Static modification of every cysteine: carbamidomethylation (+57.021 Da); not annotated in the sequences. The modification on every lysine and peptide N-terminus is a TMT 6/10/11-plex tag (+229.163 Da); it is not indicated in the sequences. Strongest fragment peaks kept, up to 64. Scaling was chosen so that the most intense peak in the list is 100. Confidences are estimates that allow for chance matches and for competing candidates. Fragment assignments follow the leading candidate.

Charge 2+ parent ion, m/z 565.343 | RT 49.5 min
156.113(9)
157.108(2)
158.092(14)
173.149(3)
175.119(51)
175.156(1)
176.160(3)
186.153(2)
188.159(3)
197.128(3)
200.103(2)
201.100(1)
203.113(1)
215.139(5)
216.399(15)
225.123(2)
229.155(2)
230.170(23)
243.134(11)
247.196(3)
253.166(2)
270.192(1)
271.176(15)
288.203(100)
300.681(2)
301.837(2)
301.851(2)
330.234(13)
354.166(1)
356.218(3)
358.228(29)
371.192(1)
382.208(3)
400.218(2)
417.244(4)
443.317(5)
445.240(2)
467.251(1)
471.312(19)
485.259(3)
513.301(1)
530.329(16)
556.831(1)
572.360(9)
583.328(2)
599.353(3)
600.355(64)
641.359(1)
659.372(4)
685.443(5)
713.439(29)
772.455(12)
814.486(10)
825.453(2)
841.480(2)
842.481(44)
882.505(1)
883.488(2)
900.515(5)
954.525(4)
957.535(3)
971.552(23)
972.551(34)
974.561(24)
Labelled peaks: y2 at 288.20; b3 at 600.36; y1 at 175.12; b5 at 842.48; b4 at 713.44; b1 at 358.23; tag ion at 230.17; b2 at 471.31; y4 at 530.33; y2-NH3 at 271.18; y1-NH3 at 158.09; a1 at 330.23; y6 at 772.46; internal LE at 243.13; a5 at 814.49; a3 at 572.36; a4 at 685.44; a2 at 443.32; internal LE-CO at 215.14; y3 at 417.24; y5 at 659.37; internal LEI at 356.22; internal LEIE at 485.26; y1-H2O at 157.11; internal LE-H2O at 225.12; b3-NH3 at 583.33; y3-NH3 at 400.22; b5-NH3 at 825.45; y5-H2O at 641.36; y4-NH3 at 513.30; y2-H2O at 270.19; prec-NH3++ at 556.83
Candidate: QLEIEIR - 99%
Modifications: only the fixed ones
Molecular formula: C47[13C]4H89N12[15N]O15
Explained intensity: 75%
Protein: Paramyosin (A0A286QYA2)
Protein positions: 708-714
Order not fixed by the main ion series: none

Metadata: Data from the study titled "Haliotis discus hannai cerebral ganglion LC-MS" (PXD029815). Taxonomy: Haliotis discus hannai. Conditions of this sample: run type: fraction series; material: cerebral ganglion; time of day: 00:00 (group D) and 12:00 (group L) mixed in TMT set. Protein digestion was performed with trypsin. Tandem mass spectra were obtained on LTQ FT by means of HCD fragmentation.